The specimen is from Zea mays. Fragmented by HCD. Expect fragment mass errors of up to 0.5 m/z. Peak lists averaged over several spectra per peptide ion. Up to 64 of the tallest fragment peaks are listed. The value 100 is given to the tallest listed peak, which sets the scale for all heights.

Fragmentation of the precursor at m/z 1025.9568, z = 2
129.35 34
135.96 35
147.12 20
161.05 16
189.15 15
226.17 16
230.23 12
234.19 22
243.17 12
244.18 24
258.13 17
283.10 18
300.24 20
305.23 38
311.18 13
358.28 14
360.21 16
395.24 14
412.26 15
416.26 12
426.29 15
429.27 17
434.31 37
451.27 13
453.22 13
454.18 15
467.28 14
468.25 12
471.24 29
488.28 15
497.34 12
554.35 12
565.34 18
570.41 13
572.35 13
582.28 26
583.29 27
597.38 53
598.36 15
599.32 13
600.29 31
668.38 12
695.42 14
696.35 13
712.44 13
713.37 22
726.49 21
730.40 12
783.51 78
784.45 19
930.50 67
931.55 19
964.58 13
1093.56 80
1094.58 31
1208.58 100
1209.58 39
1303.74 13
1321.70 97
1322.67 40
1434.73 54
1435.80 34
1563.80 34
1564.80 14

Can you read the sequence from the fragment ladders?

Precursor at m/z 1025.9568 and 2+, hence neutral mass 2049.899 Da.

Start at 19.018 (water plus a proton) and follow the y series from the C-terminus:
y1 147.12: +128.10 = K/Q
y2 234.19: +87.07 = S
y3 305.23: +71.04 = A
y4 434.31: +129.08 = E
y5 597.38: +163.07 = Y
y6 726.49: +129.11 = E
y7 783.51: +57.02 = G
y8 930.50: +146.99 = F
y9 1093.56: +163.06 = Y
y10 1208.58: +115.02 = D
y11 1321.70: +113.12 = L/I
y12 1434.73: +113.03 = L/I
y13 1563.80: +129.07 = E
Intact peptide (MH+) less the final y ion: 487.11 = a gap of unknown composition

b fragments, read from the N-terminus, starting with one proton (1.007):
b2 189.15: +188.14 = a gap, perhaps G + M, or S + T
b4 360.21: +171.06 = a gap, perhaps G + N
b5 488.28: +128.07 = K/Q
b7 730.40: +242.12 = a gap, perhaps E + L/I, or K/Q + N

The steps fix <gap 188.14><gap 171.06>(K/Q)ELLDYFGEYEAS(K/Q), where a mass stands for residues that they leave open. Mass does not tell L from I, so L stands for either.

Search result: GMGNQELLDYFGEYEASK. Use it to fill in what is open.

Gap 188.14 -> GM (188.062)
Gap 171.06 -> GN (171.064)
Its calculated mass is 2049.899 Da, and the precursor gives 2049.899.

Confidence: 99%
Fragment ions: 135.96 immonium Y | 147.12 y1 | 161.05 a2 | 189.15 b2 | 234.19 y2 | 305.23 y3 | 360.21 b4 | 416.26 y4-H2O | 434.31 y4 | 471.24 b5-NH3 | 488.28 b5 | 597.38 y5 | 598.36 y5 M+1 | 600.29 b6-NH3 | 712.44 b7-H2O | 713.37 b7-NH3 | 726.49 y6 | 730.40 b7 | 783.51 y7 | 784.45 y7 M+1 | 930.50 y8 | 931.55 y8 M+1 | 1093.56 y9 | 1094.58 y9 M+1 | 1208.58 y10 | 1209.58 y10 M+1 | 1303.74 y11-H2O | 1321.70 y11 | 1322.67 y11 M+1 | 1434.73 y12 | 1435.80 y12 M+1 | 1563.80 y13 | 1564.80 y13 M+1